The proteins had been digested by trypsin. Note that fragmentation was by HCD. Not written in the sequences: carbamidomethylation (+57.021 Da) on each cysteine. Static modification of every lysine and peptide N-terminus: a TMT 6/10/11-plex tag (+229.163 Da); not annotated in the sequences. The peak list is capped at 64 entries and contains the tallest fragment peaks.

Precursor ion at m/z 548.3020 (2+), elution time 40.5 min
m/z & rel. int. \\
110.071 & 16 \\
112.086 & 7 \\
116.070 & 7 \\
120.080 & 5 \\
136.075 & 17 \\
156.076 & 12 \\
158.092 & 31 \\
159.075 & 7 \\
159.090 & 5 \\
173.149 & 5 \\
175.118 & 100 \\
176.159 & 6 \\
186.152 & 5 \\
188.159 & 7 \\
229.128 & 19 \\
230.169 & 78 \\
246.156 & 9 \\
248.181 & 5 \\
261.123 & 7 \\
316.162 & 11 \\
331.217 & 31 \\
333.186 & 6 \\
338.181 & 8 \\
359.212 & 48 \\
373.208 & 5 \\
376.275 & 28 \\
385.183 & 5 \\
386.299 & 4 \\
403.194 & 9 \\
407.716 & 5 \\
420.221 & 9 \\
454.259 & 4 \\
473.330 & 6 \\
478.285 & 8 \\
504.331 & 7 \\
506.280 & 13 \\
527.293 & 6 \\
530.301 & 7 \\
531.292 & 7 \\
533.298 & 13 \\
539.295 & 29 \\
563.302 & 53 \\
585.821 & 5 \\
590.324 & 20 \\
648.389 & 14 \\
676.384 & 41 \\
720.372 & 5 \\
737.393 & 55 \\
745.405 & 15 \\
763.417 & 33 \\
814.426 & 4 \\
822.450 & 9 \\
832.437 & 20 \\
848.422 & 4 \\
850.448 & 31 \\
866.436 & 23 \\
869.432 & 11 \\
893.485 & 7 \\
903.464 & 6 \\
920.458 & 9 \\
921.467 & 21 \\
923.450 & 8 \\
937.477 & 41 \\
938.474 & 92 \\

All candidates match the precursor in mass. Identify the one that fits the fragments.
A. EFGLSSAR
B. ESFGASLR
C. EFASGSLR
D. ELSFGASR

The answer is EFGLSSAR, option A. Matched b and y ions: 13 for A, 3 for B, 5 for C and 5 for D.

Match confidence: near certain
Fragment matches:
175.118	y(1)
230.169	intact tag
737.393	y(7)
563.302	b(3)
359.212	b(1)
676.384	b(4)
763.417	b(5)
850.448	b(6)
158.092	y(1)-NH3
331.217	a(1)
539.295	p-H2O++
590.324	y(6)
832.437	b(6)-H2O
229.128	y(2)-NH3
745.405	b(5)-H2O
648.389	a(4)
533.298	y(5)
506.280	b(2)
316.162	y(3)-NH3
403.194	y(4)-NH3
822.450	a(6)
246.156	y(2)
420.221	y(4)
478.285	a(2)
112.086	immonium R-NH3
159.075	int. SA
333.186	y(3)
720.372	y(7)-NH3
120.080	immonium F